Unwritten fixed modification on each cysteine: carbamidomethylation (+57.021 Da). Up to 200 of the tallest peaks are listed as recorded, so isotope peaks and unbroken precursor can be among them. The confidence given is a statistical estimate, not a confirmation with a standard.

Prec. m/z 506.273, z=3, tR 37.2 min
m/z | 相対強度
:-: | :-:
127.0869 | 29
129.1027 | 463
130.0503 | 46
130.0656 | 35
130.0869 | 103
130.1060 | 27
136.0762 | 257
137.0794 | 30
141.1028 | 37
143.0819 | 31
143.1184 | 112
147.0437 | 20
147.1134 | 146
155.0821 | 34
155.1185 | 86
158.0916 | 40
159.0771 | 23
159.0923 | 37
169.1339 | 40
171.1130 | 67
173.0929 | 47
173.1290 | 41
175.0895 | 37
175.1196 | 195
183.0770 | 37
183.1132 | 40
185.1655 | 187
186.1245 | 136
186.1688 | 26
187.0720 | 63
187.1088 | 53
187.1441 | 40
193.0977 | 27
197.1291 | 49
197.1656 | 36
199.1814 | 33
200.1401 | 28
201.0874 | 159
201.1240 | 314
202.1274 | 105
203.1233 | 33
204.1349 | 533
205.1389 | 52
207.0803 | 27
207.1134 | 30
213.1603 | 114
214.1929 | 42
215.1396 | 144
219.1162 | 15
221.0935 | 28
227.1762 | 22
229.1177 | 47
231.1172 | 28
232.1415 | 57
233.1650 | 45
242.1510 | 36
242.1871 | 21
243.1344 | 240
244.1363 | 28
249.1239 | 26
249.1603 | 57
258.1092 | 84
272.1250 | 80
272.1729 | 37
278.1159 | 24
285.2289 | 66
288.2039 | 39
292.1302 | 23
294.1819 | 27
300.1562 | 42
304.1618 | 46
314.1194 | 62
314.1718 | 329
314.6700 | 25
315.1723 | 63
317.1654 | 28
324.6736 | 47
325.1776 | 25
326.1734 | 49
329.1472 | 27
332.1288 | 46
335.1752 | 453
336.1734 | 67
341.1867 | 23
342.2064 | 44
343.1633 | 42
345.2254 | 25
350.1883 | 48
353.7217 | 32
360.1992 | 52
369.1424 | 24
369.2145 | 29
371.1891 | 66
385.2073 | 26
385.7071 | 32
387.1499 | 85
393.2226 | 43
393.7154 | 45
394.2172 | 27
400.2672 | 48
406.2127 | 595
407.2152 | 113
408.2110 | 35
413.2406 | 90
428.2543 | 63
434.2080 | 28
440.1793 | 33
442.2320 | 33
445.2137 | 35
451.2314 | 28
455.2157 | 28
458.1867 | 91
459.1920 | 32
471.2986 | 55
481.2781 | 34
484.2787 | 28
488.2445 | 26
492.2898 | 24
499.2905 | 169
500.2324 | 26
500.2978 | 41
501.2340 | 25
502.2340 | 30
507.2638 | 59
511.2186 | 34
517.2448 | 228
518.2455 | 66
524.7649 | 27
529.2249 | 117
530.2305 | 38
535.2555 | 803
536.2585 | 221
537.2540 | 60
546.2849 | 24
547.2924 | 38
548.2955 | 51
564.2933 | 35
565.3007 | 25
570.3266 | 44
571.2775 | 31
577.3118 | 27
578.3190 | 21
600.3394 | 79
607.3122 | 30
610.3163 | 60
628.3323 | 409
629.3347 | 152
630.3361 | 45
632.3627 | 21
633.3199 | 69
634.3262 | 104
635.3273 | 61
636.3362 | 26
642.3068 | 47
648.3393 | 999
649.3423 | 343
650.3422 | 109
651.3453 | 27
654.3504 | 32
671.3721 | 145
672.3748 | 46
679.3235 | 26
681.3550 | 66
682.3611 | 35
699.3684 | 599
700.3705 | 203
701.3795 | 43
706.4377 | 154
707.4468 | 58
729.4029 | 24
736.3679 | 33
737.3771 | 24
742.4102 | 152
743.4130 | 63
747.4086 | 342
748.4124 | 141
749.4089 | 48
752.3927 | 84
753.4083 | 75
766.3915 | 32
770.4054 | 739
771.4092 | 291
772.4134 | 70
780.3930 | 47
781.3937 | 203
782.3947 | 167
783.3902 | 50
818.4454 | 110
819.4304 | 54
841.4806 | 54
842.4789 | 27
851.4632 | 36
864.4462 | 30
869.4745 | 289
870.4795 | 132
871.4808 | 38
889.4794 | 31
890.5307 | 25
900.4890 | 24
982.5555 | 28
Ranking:
* KIGEAEAAVIEAMGK, almost certain, 99%
Modified residues: none
Matched intensity: 70%
Cleavages seen: 12 of 14
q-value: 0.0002
Protein: Flotillin-2 (FLOT2, Q14254)
Residues: 321-335
Organism: Homo sapiens
Precursor neutral mass: 1515.797 Da
Order taken from the database: K1-I2, G3-E4
Matched peaks:
y(1)-H2O+: 129.1027
y(1)-NH3+: 130.0869
b(3)-H2O++: 141.1028
internal AA: 143.0819
internal IG-CO: 143.1184
y(1)+: 147.1134
internal GE-CO: 159.0771
internal IG: 171.1130
internal EA-CO: 173.0929
internal EA-H2O: 183.0770
internal VI-CO: 185.1655
y(2)-H2O+: 186.1245
internal VI-CO 13C: 186.1688
internal GE: 187.0720
y(2)-NH3+: 187.1088
internal EA: 201.0874
y(2)+: 204.1349
y(2)+ 13C: 205.1389
internal VI: 213.1603
a(2)+: 214.1929
internal IE-CO: 215.1396
internal AAV: 242.1510
b(2)+: 242.1871
internal IE: 243.1344
internal IE 13C: 244.1363
internal GEA: 258.1092
internal AEA: 272.1250
internal IGE: 300.1562
internal EAM-H2O: 314.1194
internal IEA: 314.1718
internal IEA 13C: 315.1723
y(3)-H2O+: 317.1654
y(6)++: 324.6736
y(6)++ 13C: 325.1776
internal EAM: 332.1288
y(3)+: 335.1752
b(7)-H2O++: 341.1867
internal AEAA: 343.1633
b(7)++: 350.1883
b(8)++: 385.7071
internal GEAE: 387.1499
y(4)+: 406.2127
y(4)+ 13C: 407.2152
internal AVIE: 413.2406
b(4)+: 428.2543
internal IEAM: 445.2137
b(5)-H2O+: 481.2781
b(5)+: 499.2905
b(5)+ 13C: 500.2978
y(5)-H2O+: 517.2448
y(5)-H2O+ 13C: 518.2455
y(5)+: 535.2555
y(5)+ 13C: 536.2585
a(6)+: 600.3394
b(6)-H2O+: 610.3163
b(6)+: 628.3323
b(6)+ 13C: 629.3347
b(6)+ 13C2: 630.3361
y(6)+: 648.3393
y(6)+ 13C: 649.3423
y(6)+ 13C2: 650.3422
y(6)+ 13C3: 651.3453
a(7)+: 671.3721
a(7)+ 13C: 672.3748
b(7)-H2O+: 681.3550
b(7)-H2O+ 13C: 682.3611
b(7)+: 699.3684
b(7)+ 13C: 700.3705
b(7)+ 13C2: 701.3795
y(7)-H2O+: 729.4029
a(8)+: 742.4102
a(8)+ 13C: 743.4130
y(7)+: 747.4086
y(7)+ 13C: 748.4124
y(7)+ 13C2: 749.4089
b(8)-H2O+: 752.3927
b(8)+: 770.4054
b(8)+ 13C: 771.4092
b(8)+ 13C2: 772.4134
y(8)+: 818.4454
a(9)+: 841.4806
a(9)+ 13C: 842.4789
b(9)-H2O+: 851.4632
b(9)+: 869.4745
b(9)+ 13C: 870.4795
b(9)+ 13C2: 871.4808
y(9)+: 889.4794
b(10)+: 982.5555

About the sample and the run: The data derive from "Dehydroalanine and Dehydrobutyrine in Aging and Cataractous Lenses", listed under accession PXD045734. The sample comes from Homo sapiens. Sample conditions: material: lens fiber cells; extract: urea-insoluble fraction. Protein digestion was performed with trypsin. Instrument used: Q Exactive. Fragmentation used: HCD.